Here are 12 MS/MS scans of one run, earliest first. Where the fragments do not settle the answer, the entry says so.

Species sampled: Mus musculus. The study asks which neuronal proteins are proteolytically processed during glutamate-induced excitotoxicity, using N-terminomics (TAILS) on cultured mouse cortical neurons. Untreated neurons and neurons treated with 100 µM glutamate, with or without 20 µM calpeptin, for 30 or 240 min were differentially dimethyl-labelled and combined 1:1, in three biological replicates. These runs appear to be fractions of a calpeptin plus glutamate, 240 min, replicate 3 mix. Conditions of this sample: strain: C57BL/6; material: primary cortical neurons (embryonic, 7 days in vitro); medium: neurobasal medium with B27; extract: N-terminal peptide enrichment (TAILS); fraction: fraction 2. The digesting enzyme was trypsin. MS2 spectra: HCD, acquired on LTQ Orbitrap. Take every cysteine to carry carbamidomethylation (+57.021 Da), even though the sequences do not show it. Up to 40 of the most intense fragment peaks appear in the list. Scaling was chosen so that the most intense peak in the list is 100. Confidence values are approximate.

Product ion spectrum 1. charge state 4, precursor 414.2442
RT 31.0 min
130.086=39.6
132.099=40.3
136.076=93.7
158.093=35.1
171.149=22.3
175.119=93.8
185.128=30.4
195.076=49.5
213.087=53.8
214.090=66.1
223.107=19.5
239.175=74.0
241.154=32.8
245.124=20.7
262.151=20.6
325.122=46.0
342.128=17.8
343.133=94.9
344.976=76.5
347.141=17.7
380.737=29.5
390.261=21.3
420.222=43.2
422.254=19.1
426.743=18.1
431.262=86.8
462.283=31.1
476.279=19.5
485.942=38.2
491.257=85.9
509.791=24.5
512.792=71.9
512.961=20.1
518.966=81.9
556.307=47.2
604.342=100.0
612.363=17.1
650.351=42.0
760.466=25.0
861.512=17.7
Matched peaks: y6 at 604.342; y1 at 175.119; Y immonium at 136.076; y8^2 at 431.262; y5 at 491.257; y14^3 at 518.966; y9^2 at 512.792; y10^2 at 556.307; y4 at 420.222; y12^2 at 650.351; y13^3 at 485.942; y1-17 at 158.093; int(IA) at 185.128; y7^2 at 380.737; y7 at 760.466; a2 at 171.149; y2-17 at 245.124; y2 at 262.151; y8-18^2 at 422.254; y8 at 861.512
Best hit: VVK[Dimethyl]STSYTK[Dimethyl]IASASR
Est. probability: 85%
Mods: dimethylation on K3 and dimethylation on K9
Intensity explained: 56%
Residues whose order the peaks leave open: S4-T5, S12-A13

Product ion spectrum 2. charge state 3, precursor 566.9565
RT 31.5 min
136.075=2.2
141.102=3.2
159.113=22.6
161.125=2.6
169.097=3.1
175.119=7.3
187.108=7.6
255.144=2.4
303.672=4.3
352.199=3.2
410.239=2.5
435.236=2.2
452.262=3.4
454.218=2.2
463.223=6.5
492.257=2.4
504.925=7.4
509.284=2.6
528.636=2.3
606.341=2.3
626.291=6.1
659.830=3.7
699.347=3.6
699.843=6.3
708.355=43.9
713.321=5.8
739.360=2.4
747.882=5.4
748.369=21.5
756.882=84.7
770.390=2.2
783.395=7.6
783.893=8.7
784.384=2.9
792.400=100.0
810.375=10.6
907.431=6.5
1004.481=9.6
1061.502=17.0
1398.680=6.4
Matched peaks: y16^2 at 792.400; y15^2 at 756.882; y14^2 at 708.355; a2 at 159.113; y15-17^2 at 748.369; y11 at 1061.502; y8 at 810.375; y10 at 1004.481; y16-17^2 at 783.893; y16-18^2 at 783.395; b2 at 187.108; y15^3 at 504.925; y1 at 175.119; y9 at 907.431; y5 at 463.223; y14-17 at 1398.680; y14-17^2 at 699.843; y6 at 626.291; y7 at 713.321; y15-18^2 at 747.882; y13^2 at 659.830; y14-18^2 at 699.347; int(PPTR) at 452.262; b2-18 at 169.097; int(PPTRG) at 509.284; int(PPTRGP) at 606.341; Y immonium at 136.075; y9^2 at 454.218
Best hit: [Dimethyl]-SAPPTRGPPPSYGGSSR
Est. probability: 90%
Mods: dimethylation on the N-terminus
Intensity explained: 93%
Residues whose order the peaks leave open: T5-R6, G13-S16

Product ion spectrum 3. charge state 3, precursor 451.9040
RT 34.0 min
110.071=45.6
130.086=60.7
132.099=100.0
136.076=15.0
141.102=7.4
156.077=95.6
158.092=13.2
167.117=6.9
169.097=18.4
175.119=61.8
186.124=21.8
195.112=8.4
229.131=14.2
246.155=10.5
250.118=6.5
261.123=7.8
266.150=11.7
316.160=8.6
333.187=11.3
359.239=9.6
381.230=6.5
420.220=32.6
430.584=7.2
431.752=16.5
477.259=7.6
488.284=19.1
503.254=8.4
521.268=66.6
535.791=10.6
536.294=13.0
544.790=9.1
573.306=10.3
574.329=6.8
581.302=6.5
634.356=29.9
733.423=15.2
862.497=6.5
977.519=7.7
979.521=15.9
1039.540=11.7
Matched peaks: y1 at 175.119; a2 at 186.124; y7^2 at 431.752; Y immonium at 136.076; y1-17 at 158.092; y8 at 977.519; y7 at 862.497; y6^2 at 381.230; b10-18^2 at 581.302
Best hit: VNYDTTESK[Dimethyl]LR
Est. probability: 35%

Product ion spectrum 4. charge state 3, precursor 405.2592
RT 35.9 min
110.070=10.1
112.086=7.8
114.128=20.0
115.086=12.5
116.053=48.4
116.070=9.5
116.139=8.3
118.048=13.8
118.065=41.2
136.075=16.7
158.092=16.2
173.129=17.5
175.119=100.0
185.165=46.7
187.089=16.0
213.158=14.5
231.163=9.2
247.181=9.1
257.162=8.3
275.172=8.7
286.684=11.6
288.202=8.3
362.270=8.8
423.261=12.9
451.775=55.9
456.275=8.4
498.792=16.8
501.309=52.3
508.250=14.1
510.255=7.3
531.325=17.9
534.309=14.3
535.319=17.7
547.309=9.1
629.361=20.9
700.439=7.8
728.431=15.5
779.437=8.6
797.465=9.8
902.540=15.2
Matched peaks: y1 at 175.119; y9^2 at 451.775; y10^2 at 501.309; a2 at 185.165; y5 at 531.325; y1-17 at 158.092; y9 at 902.540; b2 at 213.158; y8^2 at 423.261; y2-17 at 257.162; R-17 immonium at 112.086
Best hit: VLVGGTK[Dimethyl]TGVVR
Est. probability: 40%

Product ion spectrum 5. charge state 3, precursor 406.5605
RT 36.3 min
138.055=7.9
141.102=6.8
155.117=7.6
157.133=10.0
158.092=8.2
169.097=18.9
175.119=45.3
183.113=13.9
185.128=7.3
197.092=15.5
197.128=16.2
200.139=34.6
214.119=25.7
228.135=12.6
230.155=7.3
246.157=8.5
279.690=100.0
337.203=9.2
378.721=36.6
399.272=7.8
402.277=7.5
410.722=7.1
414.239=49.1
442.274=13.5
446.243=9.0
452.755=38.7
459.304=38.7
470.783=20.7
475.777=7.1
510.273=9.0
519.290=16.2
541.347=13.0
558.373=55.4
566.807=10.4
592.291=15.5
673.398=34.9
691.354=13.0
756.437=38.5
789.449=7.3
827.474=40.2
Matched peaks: y5^2 at 279.690; y5 at 558.373; y8-64^2 at 414.239; y1 at 175.119; y8-64 at 827.474; y4 at 459.304; y7-64 at 756.437; y7-64^2 at 378.721; y6 at 673.398; int(NL-28) at 200.139; b2 at 214.119; b2-17 at 197.092; y4-17 at 442.274; y5-17 at 541.347; int(NL) at 228.135; int(LA-28) at 157.133; y6^2 at 337.203; y8^2 at 446.243; y2 at 246.157; y1-17 at 158.092; int(LA) at 185.128; y4^2 at 230.155; y7^2 at 410.722
Best hit: VNLAM[Oxidation]DVGK[Dimethyl]AR
Est. probability: 90%
Mods: oxidation on M5 and dimethylation on K9
Intensity explained: 73%
Residues whose order the peaks leave open: V1-N2, G8-K9

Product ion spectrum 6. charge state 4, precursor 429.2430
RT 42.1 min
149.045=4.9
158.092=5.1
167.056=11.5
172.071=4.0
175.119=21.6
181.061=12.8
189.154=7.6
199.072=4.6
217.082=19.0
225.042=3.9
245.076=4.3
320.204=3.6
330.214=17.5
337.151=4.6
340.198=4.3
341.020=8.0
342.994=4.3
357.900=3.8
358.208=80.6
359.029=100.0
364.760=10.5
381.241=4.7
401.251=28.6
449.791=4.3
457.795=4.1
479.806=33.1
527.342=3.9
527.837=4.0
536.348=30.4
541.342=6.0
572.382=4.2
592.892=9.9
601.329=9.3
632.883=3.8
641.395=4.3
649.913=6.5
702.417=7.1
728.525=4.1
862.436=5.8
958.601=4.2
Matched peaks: y7^2 at 479.806; y8^2 at 536.348; y1 at 175.119; a2 at 217.082; y5^2 at 364.760; y9^2 at 592.892; y10^2 at 649.913; y1-17 at 158.092; b2 at 245.076; y10-17^2 at 641.395; y7 at 958.601; y4 at 572.382; y5 at 728.525; y8-17^2 at 527.837; y8-18^2 at 527.342; y8^3 at 357.900; y7^3 at 320.204
Best hit: DEGNNLLTEK[Dimethyl]QK[Dimethyl]LR
Est. probability: 90%
Mods: dimethylation on K10 and dimethylation on K12
Intensity explained: 33%
Residues whose order the peaks leave open: D1-E2, G3-N4, T8-E9, Q11-L13

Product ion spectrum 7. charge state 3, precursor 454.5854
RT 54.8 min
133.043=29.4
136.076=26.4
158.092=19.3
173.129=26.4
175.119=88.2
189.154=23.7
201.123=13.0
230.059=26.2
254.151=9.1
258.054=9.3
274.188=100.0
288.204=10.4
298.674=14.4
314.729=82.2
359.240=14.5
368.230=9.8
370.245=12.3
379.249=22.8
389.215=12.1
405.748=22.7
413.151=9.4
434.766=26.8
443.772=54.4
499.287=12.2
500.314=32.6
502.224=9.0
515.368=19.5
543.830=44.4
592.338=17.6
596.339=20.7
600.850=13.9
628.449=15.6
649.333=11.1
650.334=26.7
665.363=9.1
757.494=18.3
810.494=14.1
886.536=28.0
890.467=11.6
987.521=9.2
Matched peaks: y2 at 274.188; y1 at 175.119; Y immonium at 136.076; int(PNK[Dimethyl]ID) at 596.339; y1-17 at 158.092; int(NK[Dimethyl]ID) at 499.287; y3 at 389.215; int(PNK[Dimethyl]) at 368.230; y5 at 665.363
Best hit: TPNK[Dimethyl]IDLYDVR
Est. probability: 35%

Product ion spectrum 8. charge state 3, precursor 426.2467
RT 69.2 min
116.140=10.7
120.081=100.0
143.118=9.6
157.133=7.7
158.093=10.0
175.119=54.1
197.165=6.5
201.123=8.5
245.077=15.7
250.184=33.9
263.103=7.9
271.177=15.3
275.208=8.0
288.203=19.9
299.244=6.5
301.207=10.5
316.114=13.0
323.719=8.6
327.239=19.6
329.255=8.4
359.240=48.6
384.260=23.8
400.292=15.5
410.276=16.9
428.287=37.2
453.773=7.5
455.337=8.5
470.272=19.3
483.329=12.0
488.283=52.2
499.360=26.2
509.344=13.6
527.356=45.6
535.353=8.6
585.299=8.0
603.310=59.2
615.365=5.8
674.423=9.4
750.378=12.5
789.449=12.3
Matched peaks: F immonium at 120.081; y5 at 603.310; y1 at 175.119; y4 at 488.283; y3 at 359.240; b5 at 527.356; b4 at 428.287; a5 at 499.360; y2 at 288.203; b3 at 327.239; y4-18 at 470.272; b4-18 at 410.276; int(DE) at 245.077; a4 at 400.292; y2-17 at 271.177; b5-18 at 509.344; int(DEA) at 316.114; y6 at 750.378; b7 at 789.449; y1-17 at 158.093; a2 at 143.118; b6 at 674.423; int(TV) at 201.123; y5-18 at 585.299; int(FD) at 263.103; a3 at 299.244
Best hit: GLK[Dimethyl]TVFDEAIR
Est. probability: 85%
Mods: dimethylation on K3
Intensity explained: 80%
Residues whose order the peaks leave open: G1-K3

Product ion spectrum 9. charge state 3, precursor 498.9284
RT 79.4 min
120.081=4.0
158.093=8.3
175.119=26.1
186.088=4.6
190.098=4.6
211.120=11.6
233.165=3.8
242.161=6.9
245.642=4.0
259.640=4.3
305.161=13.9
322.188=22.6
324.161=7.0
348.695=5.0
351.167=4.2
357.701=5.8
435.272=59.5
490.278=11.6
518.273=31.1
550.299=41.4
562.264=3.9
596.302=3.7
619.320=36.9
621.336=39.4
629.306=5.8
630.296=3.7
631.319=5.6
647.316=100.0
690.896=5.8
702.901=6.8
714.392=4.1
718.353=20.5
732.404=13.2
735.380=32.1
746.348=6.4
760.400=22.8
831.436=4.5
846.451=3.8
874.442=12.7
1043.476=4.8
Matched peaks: b5 at 647.316; y3 at 435.272; y4 at 550.299; y5 at 621.336; a5 at 619.320; y6 at 735.380; b4 at 518.273; y1 at 175.119; b6 at 760.400; y2 at 322.188; y6-17 at 718.353; y2-17 at 305.161; a6 at 732.404; b7 at 874.442; a4 at 490.278; b2-17 at 211.120; y1-17 at 158.093; b5^2 at 324.161; b5-18 at 629.306; b9-17 at 1043.476; int(NA) at 186.088; y7-17 at 831.436; b4^2 at 259.640; F immonium at 120.081; a7 at 846.451
Best hit: ARFE[Methyl]ELNADLFR
Est. probability: 60%
Also possible: AR[Methyl]FEELNADLFR (confidence 30%)

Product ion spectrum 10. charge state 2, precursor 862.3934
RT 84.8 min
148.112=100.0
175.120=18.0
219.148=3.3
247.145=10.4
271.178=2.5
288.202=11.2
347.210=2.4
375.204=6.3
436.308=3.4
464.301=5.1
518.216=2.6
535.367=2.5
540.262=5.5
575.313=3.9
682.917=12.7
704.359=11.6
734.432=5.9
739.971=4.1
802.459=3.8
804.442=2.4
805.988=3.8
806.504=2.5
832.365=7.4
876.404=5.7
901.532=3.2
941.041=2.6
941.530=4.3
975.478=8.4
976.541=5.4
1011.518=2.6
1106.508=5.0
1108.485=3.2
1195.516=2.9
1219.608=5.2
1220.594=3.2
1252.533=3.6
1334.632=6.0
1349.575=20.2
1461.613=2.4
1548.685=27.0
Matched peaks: a1 at 148.112; y13 at 1548.685; y11 at 1349.575; y1 at 175.120; b2 at 247.145; y6 at 832.365; b3 at 375.204; y4 at 540.262; y10 at 1252.533; a2 at 219.148; y8 at 1108.485; y9 at 1195.516; a3 at 347.210
Best hit: [Dimethyl]-FAQPGSFEYEYAMR
Est. probability: 90%
Mods: dimethylation on the N-terminus
Intensity explained: 61%
Residues whose order the peaks leave open: F7-E8, Y9-E10, Y11-M13

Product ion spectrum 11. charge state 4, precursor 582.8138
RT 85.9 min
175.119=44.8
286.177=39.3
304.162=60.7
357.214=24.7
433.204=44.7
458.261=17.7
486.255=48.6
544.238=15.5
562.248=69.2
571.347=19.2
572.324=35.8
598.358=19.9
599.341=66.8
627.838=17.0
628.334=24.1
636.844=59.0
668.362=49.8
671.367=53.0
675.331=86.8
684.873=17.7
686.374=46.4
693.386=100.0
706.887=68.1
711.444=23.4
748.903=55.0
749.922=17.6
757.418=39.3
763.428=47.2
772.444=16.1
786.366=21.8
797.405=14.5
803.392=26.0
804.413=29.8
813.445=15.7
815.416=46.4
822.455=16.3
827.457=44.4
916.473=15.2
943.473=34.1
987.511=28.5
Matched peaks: y11^2 at 693.386; y5 at 675.331; y4 at 562.248; b12^2 at 706.887; b5 at 599.341; y2 at 304.162; y10^2 at 636.844; y12-17^2 at 748.903; b11^2 at 671.367; b6-18 at 668.362; b4 at 486.255; b13^2 at 763.428; b6 at 686.374; b7 at 815.416; y1 at 175.119; y3 at 433.204; b14^2 at 827.457; y12^2 at 757.418; int(EK[Dimethyl]) at 286.177; y9^2 at 572.324; b8 at 943.473; y8 at 987.511; y6 at 803.392; b3 at 357.214; y10-17^2 at 628.334; y6-17 at 786.366; a5 at 571.347; y11-17^2 at 684.873; a4 at 458.261; y10-18^2 at 627.838; y4-18 at 544.238; y7 at 916.473; b7-18 at 797.405
Best hit: AEK[Dimethyl]ELSEQIEK[Dimethyl]ALQLEEER
Est. probability: 85%
Mods: dimethylation on K3 and dimethylation on K11
Intensity explained: 91%
Residues whose order the peaks leave open: A1-K3

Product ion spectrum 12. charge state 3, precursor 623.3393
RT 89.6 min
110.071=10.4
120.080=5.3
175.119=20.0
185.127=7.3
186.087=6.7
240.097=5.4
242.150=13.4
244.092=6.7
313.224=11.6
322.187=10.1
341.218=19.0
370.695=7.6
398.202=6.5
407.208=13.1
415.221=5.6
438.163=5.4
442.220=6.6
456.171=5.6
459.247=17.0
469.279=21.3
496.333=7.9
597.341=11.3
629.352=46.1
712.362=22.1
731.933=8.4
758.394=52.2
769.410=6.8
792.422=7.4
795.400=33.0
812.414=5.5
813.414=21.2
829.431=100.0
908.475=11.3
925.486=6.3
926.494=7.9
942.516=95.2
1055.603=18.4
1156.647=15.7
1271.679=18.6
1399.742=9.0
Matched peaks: no ion series assigned
Best hit: no peptide assigned